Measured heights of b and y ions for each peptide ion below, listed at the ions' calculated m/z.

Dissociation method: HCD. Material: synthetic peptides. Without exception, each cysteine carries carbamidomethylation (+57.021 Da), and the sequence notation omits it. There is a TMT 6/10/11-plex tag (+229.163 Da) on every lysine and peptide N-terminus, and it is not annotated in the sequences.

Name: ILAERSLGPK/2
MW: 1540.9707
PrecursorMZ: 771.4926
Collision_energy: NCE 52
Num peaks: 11
343.254 100 b(1)
376.276 19 y(1)
456.338 67 b(2)
473.328 21 y(2)
527.375 32 b(3)
530.350 20 y(3)
643.434 3 y(4)
656.418 22 b(4)
730.466 3 y(5)
812.519 6 b(5)
899.551 2 b(6)

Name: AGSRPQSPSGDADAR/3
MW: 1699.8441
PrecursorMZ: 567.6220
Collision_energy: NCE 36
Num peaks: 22
175.119 7 y(1)
246.156 78 y(2)
301.185 3 b(4)^2+
358.229 1 b(2)
394.680 2 y(8)^2+
413.740 1 b(6)^2+
432.220 8 y(4)
445.261 2 b(3)
457.256 3 b(7)^2+
549.299 1 b(9)^2+
577.809 2 b(10)^2+
601.362 2 b(4)
604.269 1 y(6)
635.323 37 b(11)^2+
670.841 6 b(12)^2+
691.301 3 y(7)
700.829 1 y(14)^2+
728.355 100 b(13)^2+
763.873 5 b(14)^2+
788.353 8 y(8)
875.385 3 y(9)
1100.497 3 y(11)

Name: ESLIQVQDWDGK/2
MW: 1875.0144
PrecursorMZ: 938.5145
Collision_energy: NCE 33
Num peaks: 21
359.213 24 b(1)
376.276 11 y(1)
433.297 100 y(2)
446.245 21 b(2)
548.324 13 y(3)
559.329 45 b(3)
672.413 42 b(4)
734.403 42 y(4)
800.472 39 b(5)
849.430 16 y(5)
899.540 24 b(6)
977.489 22 y(6)
1027.599 9 b(7)
1076.557 14 y(7)
1142.625 22 b(8)
1204.616 14 y(8)
1317.700 7 y(9)
1328.705 2 b(9)
1430.784 2 y(10)
1443.732 13 b(10)
1517.816 4 y(11)